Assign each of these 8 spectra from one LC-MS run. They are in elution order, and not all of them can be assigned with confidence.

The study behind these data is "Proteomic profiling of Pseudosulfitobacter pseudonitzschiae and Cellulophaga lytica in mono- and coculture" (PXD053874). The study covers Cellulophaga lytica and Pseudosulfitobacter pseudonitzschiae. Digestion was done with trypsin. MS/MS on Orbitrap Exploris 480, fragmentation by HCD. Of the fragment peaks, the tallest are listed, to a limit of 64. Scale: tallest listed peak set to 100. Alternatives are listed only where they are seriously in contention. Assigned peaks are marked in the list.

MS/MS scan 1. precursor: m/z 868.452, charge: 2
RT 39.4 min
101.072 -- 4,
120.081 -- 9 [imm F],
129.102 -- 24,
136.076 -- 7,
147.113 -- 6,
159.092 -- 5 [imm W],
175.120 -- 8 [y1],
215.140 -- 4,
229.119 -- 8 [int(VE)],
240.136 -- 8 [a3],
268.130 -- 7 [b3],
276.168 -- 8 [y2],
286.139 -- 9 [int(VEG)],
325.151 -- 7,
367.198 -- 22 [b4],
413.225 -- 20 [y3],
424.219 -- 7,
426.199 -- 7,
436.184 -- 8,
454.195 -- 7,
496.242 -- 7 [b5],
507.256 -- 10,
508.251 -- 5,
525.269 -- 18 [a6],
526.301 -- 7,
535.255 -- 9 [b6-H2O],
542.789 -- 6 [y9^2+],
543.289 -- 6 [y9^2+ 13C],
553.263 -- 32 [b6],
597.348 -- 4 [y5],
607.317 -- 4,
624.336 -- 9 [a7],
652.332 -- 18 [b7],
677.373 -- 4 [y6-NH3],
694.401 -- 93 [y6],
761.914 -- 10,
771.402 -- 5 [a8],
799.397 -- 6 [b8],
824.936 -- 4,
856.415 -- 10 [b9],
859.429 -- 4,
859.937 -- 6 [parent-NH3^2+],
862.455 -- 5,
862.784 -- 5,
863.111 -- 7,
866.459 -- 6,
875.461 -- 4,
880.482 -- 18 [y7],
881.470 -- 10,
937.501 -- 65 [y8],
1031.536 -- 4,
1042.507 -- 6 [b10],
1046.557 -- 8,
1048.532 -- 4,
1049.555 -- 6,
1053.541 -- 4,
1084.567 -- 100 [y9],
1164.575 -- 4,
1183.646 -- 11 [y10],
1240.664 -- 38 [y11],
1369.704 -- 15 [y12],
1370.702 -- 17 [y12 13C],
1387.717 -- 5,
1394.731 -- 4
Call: N[Ammonia-loss]GIVEGVFGWPAIHTR (fair, 70%)

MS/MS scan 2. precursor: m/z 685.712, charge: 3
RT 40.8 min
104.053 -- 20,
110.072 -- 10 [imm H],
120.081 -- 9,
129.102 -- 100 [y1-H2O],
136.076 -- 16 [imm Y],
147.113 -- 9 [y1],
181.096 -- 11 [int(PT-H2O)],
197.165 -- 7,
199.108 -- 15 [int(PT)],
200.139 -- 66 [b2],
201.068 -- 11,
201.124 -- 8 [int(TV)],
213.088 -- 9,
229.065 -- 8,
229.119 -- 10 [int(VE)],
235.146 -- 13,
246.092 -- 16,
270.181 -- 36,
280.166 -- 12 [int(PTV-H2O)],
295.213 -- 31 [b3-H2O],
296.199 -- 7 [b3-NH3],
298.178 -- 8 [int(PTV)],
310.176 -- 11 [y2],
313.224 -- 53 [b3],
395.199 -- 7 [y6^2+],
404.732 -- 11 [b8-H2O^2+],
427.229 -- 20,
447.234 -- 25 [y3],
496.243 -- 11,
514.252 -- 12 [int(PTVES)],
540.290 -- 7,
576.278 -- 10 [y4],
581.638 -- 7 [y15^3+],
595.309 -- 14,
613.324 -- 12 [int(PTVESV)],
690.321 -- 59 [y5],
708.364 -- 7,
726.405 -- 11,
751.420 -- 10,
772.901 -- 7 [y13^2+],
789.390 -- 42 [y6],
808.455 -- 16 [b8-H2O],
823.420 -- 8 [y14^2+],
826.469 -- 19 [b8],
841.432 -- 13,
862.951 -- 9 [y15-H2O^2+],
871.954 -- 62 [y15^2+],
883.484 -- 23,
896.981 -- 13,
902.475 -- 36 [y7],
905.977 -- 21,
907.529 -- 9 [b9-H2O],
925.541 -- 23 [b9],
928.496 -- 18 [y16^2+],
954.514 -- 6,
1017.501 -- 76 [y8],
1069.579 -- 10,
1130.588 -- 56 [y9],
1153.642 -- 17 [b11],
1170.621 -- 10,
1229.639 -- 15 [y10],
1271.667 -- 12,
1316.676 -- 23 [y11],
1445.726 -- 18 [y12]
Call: AKLPTVESVIDLVNEHYK (firm, 99%)
Calculated mass: 2054.1048 Da
Protein: Hydroxymethylbilane synthase (Celly_1548, F0R9P0)

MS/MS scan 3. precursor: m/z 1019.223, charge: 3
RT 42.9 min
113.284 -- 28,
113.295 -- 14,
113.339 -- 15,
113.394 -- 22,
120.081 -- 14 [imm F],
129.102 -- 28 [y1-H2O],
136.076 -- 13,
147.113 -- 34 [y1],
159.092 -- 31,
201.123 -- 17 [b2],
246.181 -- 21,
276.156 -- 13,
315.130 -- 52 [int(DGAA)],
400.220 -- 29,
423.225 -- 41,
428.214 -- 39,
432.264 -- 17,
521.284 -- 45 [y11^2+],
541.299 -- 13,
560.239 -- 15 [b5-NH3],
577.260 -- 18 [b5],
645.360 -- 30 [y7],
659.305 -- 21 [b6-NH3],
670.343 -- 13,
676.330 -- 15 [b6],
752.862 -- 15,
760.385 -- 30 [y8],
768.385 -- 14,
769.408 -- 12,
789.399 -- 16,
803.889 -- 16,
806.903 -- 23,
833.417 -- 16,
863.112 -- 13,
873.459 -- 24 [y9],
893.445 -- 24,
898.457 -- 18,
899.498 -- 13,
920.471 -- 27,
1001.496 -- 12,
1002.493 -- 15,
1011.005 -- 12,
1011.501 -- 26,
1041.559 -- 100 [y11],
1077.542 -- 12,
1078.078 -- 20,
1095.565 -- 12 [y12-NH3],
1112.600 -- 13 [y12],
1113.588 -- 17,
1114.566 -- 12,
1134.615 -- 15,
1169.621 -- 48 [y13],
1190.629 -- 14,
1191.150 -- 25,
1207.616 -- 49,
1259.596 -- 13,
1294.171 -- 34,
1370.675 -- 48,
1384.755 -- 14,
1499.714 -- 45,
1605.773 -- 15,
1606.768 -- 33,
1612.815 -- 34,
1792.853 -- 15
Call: VTFDNVLLLENGKDITIGAPAIDGAAVEAK via the M+1 peak (good, 85%)
Calculated mass: 3053.6285 Da
Protein: Large ribosomal subunit protein bL21 (rplU, F0RE87)

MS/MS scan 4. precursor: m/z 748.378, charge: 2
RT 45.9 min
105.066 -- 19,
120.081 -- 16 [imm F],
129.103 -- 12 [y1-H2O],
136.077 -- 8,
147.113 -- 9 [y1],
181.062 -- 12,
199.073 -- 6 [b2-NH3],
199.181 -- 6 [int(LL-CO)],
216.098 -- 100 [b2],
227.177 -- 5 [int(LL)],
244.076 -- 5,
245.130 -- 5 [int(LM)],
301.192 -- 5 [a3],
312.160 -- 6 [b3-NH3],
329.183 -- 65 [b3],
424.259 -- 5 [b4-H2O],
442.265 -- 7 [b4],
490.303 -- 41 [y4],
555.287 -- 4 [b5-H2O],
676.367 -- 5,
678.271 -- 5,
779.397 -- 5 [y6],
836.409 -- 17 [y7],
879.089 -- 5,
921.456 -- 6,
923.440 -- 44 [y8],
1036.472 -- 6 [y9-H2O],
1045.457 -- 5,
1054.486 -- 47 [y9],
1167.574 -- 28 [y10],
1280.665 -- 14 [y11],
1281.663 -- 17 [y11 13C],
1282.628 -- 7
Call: SQLLMSGCWPFVK (good, 90%)
Protein: Na(+)-translocating NADH-quinone reductase subunit A (nqrA, F0RB65)

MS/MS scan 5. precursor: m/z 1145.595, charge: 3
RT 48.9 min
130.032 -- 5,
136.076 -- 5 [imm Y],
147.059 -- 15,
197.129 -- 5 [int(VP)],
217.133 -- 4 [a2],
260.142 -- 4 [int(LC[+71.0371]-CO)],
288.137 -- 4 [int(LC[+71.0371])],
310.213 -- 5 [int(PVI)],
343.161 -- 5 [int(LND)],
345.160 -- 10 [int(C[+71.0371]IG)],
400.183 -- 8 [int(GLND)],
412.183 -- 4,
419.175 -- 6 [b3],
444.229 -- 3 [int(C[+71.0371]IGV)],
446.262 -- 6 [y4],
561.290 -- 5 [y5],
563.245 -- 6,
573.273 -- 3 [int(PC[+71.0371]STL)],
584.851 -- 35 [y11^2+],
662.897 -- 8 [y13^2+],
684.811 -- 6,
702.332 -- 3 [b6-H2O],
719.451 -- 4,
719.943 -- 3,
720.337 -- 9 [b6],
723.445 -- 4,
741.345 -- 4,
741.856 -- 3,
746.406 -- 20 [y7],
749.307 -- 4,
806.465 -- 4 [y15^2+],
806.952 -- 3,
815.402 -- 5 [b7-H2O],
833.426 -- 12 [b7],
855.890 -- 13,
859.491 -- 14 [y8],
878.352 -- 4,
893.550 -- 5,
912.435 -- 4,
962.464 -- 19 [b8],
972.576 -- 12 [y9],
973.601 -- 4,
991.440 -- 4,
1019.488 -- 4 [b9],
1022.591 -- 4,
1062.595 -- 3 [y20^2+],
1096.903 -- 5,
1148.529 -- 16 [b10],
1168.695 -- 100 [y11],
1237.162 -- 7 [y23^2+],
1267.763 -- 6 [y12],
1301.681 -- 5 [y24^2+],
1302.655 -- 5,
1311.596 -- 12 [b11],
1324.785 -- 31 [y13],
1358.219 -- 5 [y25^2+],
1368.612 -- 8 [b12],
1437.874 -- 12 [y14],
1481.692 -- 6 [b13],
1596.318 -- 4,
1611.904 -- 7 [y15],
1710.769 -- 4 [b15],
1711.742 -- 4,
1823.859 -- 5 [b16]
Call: FPC[+71.0371]STLLEGEYGLNDLC[+71.0371]IGVPVILGKDGIEK (tentative, 50%); else PFC[+71.0371]STLLEGEYGLNDLC[+71.0371]IGVPVILGKDGIEK (tentative, 40%)

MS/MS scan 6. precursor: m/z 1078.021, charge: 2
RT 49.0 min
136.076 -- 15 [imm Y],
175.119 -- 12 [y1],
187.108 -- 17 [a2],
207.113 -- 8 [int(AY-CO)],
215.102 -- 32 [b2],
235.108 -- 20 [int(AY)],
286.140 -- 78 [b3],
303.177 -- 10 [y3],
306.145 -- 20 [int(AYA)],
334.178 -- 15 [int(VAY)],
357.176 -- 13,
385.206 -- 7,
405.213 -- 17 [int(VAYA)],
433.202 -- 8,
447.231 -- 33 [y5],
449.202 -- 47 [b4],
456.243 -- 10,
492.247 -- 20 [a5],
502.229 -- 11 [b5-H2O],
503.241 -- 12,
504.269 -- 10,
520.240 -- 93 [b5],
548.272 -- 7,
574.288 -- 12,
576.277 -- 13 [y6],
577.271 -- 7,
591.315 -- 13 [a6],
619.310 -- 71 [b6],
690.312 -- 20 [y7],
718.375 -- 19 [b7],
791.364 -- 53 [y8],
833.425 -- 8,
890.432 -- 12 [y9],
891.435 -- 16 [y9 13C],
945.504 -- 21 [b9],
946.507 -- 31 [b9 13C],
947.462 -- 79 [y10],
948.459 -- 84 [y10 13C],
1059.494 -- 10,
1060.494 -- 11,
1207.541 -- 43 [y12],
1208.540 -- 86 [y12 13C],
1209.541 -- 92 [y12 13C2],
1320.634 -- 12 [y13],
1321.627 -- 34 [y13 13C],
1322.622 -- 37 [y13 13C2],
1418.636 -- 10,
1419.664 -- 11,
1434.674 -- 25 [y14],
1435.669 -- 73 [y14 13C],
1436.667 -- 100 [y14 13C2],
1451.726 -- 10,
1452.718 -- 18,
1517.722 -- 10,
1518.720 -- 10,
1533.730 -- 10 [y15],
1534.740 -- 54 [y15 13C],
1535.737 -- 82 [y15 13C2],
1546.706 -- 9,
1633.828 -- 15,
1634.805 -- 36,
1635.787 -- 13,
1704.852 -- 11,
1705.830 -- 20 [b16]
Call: DVAYAVVNLMEGVTNEGSGAR via the M+3 peak (tentative, 50%); else DVAYAVVN[Deamidated]LMEGVTNEGSGAR via the M+2 peak (tentative, 40%)
Protein: Peptidoglycan glycosyltransferase (Celly_1413, F0RHX6)

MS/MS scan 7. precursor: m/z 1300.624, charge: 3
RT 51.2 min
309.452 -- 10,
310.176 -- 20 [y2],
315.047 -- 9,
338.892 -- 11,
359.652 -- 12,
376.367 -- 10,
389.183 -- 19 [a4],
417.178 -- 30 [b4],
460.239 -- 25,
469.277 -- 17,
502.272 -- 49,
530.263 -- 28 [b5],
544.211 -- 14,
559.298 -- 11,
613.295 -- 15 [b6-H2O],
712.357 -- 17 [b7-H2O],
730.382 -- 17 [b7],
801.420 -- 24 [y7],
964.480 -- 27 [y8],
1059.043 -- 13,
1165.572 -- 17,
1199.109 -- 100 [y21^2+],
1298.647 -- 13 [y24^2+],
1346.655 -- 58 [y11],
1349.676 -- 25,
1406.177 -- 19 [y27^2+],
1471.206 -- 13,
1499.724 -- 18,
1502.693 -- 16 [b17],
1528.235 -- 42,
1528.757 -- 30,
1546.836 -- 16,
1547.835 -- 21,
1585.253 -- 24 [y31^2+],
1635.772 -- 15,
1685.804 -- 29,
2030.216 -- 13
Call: GPDFITVDGGEGGTGAAPPSFADHVSLPWVYGFSSLYK via the M+1 peak (good, 90%)
Calculated mass: 3897.8526 Da
Protein: Glutamate synthase (NADPH) (Celly_2768, F0RB08)

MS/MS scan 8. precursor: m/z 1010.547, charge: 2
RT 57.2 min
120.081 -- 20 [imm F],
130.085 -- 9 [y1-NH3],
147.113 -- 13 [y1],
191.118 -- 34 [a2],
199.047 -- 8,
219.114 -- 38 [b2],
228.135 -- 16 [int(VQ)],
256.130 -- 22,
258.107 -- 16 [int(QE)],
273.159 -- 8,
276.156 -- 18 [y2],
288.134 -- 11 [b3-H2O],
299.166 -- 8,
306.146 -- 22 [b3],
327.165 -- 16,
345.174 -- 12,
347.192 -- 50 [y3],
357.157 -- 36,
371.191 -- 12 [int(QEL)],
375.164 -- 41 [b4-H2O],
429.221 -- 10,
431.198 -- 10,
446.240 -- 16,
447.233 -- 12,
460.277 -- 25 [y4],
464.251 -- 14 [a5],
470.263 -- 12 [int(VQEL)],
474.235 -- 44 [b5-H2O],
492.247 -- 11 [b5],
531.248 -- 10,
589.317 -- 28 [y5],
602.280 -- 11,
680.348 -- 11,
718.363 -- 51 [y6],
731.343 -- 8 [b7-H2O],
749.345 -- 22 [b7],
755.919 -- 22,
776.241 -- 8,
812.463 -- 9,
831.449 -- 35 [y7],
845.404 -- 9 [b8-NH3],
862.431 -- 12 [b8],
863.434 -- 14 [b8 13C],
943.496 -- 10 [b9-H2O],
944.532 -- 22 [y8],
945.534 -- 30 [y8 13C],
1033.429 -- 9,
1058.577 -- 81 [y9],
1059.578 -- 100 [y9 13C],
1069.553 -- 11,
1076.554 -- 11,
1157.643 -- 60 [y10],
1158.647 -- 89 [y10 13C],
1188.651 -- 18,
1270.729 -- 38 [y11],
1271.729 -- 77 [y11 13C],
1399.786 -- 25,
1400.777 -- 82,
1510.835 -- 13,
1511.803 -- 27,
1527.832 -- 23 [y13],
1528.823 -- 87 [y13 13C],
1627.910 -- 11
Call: AFSSVQELVNLIEEIAEK via the M+1 peak (good, 90%)
Calculated mass: 2018.0572 Da
Protein: Glutamate synthase (NADPH) (Celly_2768, F0RB08)